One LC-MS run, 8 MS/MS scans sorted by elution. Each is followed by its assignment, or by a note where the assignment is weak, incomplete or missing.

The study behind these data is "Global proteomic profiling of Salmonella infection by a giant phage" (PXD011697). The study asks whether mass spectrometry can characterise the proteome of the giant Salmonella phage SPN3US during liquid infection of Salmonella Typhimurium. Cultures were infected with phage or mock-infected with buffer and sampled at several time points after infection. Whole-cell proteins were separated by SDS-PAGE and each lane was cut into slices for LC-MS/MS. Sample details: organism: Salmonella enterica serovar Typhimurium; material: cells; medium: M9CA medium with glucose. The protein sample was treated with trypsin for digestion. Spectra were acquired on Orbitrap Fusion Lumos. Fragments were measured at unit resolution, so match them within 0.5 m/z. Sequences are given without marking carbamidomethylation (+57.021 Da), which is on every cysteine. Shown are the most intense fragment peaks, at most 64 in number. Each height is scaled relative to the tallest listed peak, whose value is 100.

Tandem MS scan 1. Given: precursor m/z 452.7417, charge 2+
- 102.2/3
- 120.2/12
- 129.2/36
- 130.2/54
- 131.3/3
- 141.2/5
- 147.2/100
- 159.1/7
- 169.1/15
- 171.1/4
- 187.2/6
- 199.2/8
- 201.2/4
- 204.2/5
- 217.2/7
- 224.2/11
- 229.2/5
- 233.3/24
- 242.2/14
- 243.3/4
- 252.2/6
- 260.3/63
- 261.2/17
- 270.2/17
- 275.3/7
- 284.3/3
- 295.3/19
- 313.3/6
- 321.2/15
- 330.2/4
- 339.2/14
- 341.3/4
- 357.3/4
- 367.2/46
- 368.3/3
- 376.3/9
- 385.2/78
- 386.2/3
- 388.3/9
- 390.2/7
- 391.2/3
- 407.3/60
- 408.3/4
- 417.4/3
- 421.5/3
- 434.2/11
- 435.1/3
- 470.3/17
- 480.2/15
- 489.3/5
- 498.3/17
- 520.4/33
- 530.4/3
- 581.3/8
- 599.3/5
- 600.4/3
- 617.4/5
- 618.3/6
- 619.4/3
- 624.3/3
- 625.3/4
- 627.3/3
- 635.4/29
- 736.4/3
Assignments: 147.2 y1; 260.3 y2; 407.3 y3; 520.4 y4; 635.4 y5; 388.3 y7^2+; 187.2 b2; 270.2 b3; 385.2 b4; 498.3 b5; 129.2 y1-18; 169.1 b2-18; 252.2 b3-18; 367.2 b4-18; 480.2 b5-18; 627.3 b6-18; 102.2 a1; 159.1 a2; 470.3 a5; 242.2 y2-18 or a3; 120.2 imm F; 368.3 b4-18 M+1; 386.2 b4 M+1; 408.3 y3 M+1
Hits:
* EGT(-18.01)DLFLK - likely, 65%
* EGTD(-18.01)LFLK - long shot, 15%
* E(-18.01)GTDLFLK - long shot, 10%
Neutral mass: 903.469 Da

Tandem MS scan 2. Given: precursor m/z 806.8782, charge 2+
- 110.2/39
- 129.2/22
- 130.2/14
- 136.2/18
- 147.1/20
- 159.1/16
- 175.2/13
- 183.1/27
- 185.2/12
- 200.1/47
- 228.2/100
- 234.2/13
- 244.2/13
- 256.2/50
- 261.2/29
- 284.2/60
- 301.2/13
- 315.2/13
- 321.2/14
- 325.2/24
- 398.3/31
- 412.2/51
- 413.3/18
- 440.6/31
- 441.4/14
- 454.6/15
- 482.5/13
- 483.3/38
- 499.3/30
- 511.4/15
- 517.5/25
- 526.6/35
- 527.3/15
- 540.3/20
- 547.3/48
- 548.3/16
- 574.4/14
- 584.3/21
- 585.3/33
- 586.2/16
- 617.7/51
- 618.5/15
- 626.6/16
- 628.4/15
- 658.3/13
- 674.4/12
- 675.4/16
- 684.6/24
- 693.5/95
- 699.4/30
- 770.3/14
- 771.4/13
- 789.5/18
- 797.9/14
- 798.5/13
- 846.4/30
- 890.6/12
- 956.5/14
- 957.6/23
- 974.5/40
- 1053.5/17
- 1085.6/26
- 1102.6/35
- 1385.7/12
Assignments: 147.1 y1; 261.2 y2; 398.3 y3; 499.3 y4; 628.4 y5; 699.4 y6; 846.4 y7; 974.5 y8; 1102.6 y9; 1385.7 y11; 693.5 y11^2+; 228.2 b2; 325.2 b3; 511.4 b4; 129.2 y1-18; 244.2 y2-17; 956.5 y8-18; 1085.6 y9-17; 200.1 a2; 483.3 a4; 797.9 prec-18^2+; 110.2 imm H; 159.1 imm W
Hits:
* (+42.01)-ANPWQQFAETHNK - likely, 80%
Neutral mass: 1611.742 Da

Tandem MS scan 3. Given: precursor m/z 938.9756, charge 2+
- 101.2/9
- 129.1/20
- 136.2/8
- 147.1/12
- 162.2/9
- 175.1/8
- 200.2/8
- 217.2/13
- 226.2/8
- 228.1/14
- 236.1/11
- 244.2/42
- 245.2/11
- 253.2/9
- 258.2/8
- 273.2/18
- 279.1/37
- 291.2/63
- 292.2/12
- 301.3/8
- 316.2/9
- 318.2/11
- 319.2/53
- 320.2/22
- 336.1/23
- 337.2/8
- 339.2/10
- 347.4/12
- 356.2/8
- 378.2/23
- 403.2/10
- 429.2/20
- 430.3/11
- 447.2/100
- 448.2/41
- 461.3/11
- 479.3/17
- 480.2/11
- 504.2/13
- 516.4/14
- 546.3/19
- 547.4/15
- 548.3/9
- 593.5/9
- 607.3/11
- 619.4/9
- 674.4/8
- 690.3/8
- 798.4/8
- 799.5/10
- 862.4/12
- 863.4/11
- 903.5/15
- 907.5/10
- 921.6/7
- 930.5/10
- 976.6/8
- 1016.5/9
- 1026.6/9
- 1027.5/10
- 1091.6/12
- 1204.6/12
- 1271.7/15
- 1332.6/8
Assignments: 147.1 y1; 244.2 y2; 516.4 y5; 862.4 y8; 319.2 b2; 447.2 b3; 546.3 b4; 674.4 b5; 129.1 y1-18; 226.2 y2-18; 291.2 a2; 429.2 b3-18 or y4; 136.2 imm Y; 448.2 b3 M+1
Hits:
* (+26.02)-EYQVQLDIAM(+15.99)QSGKPK - very likely, 90%
Precursor error: -1.8 ppm; Backbone bonds with an ion: 8 of 15; Neutral mass: 1875.937 Da

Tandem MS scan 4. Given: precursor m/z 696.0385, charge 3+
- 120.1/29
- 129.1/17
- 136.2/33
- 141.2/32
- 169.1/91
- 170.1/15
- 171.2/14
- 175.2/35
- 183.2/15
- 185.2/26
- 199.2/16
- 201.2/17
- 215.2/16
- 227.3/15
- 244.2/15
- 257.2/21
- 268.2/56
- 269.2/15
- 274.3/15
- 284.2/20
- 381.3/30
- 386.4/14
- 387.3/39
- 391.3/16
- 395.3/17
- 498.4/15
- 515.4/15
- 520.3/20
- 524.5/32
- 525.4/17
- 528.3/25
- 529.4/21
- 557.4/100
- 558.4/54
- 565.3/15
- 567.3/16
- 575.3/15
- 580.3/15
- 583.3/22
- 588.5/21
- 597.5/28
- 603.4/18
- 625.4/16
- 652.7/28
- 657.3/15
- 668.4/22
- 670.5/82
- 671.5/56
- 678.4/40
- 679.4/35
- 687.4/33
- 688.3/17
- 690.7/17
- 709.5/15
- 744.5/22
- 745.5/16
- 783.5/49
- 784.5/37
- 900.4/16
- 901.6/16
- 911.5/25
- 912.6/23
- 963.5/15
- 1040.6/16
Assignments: 175.2 y1; 274.3 y2; 387.3 y3; 557.4 y5; 670.5 y6; 783.5 y7; 911.5 y8; 520.3 y9^2+; 284.2 b3; 528.3 b5; 657.3 b6; 900.4 b8; 524.5 b9^2+; 588.5 b10^2+; 257.2 y2-17; 515.4 b9-18^2+
Hits:
* (+42.01)-AAVLMEDQM(+15.99)QQLIGLLVR - likely, 75%
Neutral mass: 2085.094 Da

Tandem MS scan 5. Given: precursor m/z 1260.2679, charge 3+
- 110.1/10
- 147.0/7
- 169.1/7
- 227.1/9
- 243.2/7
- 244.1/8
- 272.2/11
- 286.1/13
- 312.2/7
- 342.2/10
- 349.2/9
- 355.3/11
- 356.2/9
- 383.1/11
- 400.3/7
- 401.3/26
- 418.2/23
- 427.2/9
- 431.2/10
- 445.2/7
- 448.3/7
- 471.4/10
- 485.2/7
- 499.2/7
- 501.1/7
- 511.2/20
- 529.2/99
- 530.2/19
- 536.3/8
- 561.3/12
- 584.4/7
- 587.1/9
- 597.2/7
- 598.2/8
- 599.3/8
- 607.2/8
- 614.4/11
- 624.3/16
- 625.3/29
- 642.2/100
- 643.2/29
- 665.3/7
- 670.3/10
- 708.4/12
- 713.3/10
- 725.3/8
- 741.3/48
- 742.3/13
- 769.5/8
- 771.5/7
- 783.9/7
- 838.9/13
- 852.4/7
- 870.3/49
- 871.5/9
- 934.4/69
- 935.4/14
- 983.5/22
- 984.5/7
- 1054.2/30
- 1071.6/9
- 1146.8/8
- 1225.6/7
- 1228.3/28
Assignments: 272.2 y2; 561.3 y5; 708.4 y6; 934.4 y8; 1071.6 y9; 536.3 y9^2+; 838.9 y14^2+; 1054.2 y17^2+; 1228.3 y20^2+; 286.1 b3; 401.3 b4; 529.2 b5; 642.2 b6; 741.3 b7; 870.3 b8; 983.5 b9; 1225.6 b11; 383.1 b4-18; 511.2 b5-18; 624.3 b6-18; 625.3 b6-17; 501.1 a5; 713.3 a7; 110.1 imm H; 530.2 b5 M+1; 643.2 b6 M+1; 742.3 b7 M+1; 871.5 b8 M+1; 935.4 y8 M+1; 984.5 b9 M+1
Hits:
* (+26.02)-SGDDQLVEIIEVPNHPWFVACQFHPEFTSTPR - very likely, 90%
Precursor error: -1.8 ppm; Backbone bonds with an ion: 16 of 31; Neutral mass: 3777.782 Da

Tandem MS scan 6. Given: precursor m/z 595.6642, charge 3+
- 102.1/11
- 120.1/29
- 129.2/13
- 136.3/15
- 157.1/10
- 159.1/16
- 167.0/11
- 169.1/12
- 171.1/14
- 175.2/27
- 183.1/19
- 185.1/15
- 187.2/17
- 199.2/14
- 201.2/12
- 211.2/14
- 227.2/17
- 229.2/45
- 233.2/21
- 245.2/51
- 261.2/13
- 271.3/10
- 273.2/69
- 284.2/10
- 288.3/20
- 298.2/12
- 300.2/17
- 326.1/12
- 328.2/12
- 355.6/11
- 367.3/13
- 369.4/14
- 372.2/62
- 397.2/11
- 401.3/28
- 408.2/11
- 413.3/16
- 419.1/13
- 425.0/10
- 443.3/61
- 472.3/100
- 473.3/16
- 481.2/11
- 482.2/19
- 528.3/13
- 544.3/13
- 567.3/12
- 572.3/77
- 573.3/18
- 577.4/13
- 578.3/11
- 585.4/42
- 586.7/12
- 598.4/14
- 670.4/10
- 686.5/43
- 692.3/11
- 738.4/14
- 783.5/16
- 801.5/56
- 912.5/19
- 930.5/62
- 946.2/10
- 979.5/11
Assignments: 175.2 y1; 288.3 y2; 401.3 y3; 201.2 y3^2+; 472.3 y4; 585.4 y5; 686.5 y6; 801.5 y7; 930.5 y8; 273.2 b2; 372.2 b3; 443.3 b4; 572.3 b5; 157.1 y1-18; 783.5 y7-18; 738.4 b7-18; 245.2 a2; 544.3 a5; 120.1 imm F; 473.3 y4 M+1; 573.3 b5 M+1
Hits:
* (+26.02)-VFVAEPSVEDTIAILR - very likely, 90%
Precursor error: -0.7 ppm; Backbone bonds with an ion: 12 of 15; Neutral mass: 1783.971 Da

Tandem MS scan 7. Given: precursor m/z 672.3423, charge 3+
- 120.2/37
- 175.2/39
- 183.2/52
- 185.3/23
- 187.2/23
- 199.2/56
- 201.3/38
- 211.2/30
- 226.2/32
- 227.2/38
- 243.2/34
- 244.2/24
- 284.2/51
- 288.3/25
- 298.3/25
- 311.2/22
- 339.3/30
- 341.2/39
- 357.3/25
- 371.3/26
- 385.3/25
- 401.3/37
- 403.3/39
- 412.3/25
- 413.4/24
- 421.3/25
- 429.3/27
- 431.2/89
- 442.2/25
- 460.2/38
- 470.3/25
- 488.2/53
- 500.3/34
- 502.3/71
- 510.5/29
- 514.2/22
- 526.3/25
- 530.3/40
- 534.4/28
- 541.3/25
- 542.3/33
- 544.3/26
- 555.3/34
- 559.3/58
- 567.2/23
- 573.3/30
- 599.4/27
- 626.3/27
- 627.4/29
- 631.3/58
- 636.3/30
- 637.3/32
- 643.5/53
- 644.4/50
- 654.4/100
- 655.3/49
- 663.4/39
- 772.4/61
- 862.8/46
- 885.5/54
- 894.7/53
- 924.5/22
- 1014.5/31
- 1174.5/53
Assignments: 175.2 y1; 288.3 y2; 401.3 y3; 201.3 y3^2+; 530.3 y4; 643.5 y5; 772.4 y6; 885.5 y7; 1014.5 y8; 1174.5 y9; 284.2 b3; 431.2 b4; 502.3 b5; 631.3 b6; 421.3 b8^2+; 626.3 y5-17; 412.3 b8-18^2+; 120.2 imm F
Hits:
* (+26.02)-AGEFAEPICELELELLR - very likely, 85%
Precursor error: -1.5 ppm; Backbone bonds with an ion: 13 of 16; Neutral mass: 2014.005 Da

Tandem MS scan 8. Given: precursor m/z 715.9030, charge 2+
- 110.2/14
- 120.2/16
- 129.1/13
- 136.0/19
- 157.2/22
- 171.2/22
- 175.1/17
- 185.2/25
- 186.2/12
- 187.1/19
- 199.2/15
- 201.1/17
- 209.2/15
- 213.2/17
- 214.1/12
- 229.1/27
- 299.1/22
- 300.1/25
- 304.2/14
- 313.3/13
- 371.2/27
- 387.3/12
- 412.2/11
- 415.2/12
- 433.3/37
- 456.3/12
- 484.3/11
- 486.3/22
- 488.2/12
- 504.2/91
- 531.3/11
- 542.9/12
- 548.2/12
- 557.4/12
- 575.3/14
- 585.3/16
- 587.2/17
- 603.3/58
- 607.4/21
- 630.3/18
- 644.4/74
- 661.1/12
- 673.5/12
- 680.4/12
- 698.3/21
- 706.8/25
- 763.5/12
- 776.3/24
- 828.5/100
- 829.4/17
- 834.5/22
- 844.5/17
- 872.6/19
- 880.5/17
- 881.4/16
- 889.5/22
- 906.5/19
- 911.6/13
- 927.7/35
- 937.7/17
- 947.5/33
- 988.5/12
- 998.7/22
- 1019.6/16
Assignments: 175.1 y1; 387.3 y3; 644.4 y6; 828.5 y8; 927.7 y9; 998.7 y10; 304.2 b3; 433.3 b4; 504.2 b5; 603.3 b6; 844.5 b9; 157.2 y1-18; 229.1 b2-18; 415.2 b4-18; 486.3 b5-18; 585.3 b6-18; 575.3 a6; 698.3 b7-18 or y7-17; 120.2 imm F; 829.4 y8 M+1
Hits:
* (+42.01)-FGGEAVLAGSIIVR - very likely, 85%
Precursor error: -1.0 ppm; Backbone bonds with an ion: 8 of 13; Neutral mass: 1429.791 Da